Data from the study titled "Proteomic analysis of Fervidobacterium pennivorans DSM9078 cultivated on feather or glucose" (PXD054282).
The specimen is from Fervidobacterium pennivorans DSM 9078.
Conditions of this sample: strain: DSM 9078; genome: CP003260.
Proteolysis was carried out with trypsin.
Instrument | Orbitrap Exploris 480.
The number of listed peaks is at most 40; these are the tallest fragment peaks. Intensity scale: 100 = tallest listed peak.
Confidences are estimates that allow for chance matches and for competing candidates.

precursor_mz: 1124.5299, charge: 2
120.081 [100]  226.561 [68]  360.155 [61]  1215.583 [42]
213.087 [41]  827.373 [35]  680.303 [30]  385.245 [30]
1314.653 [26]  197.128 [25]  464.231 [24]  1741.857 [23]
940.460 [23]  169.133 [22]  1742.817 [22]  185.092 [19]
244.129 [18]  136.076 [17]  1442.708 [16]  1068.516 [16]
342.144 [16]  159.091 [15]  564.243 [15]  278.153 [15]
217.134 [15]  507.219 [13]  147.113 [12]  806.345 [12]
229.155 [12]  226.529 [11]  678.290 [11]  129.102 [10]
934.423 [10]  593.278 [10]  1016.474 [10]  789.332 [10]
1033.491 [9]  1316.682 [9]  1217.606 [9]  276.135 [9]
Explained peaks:
147.113 y1
278.153 y2
464.231 y3
593.278 y4
680.303 y5
827.373 y6
940.460 y7
1068.516 y8
1215.583 y9
1314.653 y10
1442.708 y11
213.087 b2
360.155 b3
507.219 b4
564.243 b5
678.290 b6
806.345 b7
129.102 y1-H2O
342.144 b3-H2O
185.092 a2
276.135 int. FQ
120.081 imm. F
159.091 imm. W
Best hit: DPFFGNQQVFQLFSEWMK [0.99]
Modified residues: none; Calculated monoisotopic mass: 2247.0459 Da; Matched intensity: 64%; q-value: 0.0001; Source protein: ABC-type sugar transport system, periplasmic component (Ferpe_1216, H9UCR1); Taxon: Fervidobacterium pennivorans; Measured neutral mass: 2247.045 Da